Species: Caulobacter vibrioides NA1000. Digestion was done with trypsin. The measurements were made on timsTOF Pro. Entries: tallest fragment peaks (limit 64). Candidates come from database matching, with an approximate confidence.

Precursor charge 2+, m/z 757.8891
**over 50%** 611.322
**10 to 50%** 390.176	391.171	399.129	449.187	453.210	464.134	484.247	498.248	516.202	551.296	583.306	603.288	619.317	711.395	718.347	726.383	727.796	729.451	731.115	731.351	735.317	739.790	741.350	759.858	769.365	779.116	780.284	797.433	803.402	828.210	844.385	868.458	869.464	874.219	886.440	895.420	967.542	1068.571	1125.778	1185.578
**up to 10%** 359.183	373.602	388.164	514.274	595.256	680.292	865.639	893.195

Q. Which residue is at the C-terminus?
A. Arginine, written R.

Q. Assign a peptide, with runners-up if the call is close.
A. IM[Oxidation]EGTVASVPPQGGR (99%)

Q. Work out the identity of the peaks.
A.
611.32,y6
797.43,y8
886.44,b9-H2O
583.31,b6-CH4SO
868.46,y9
718.35,b7
390.18,b3
619.32,y13-NH3^2
967.54,y10
1068.57,y11
514.27,y5

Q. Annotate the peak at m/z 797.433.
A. That's y8 at m/z 797.433, in other words the last 8 residues (SVPPQGGR), charge 1+.

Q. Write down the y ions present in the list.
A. y5, y6, y8, y9, y10 and y11.

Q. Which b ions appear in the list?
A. b3 and b7.

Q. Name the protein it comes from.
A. ATP-dependent Clp protease ATP-binding subunit ClpX (clpX, B8GX14), residues 213 to 227.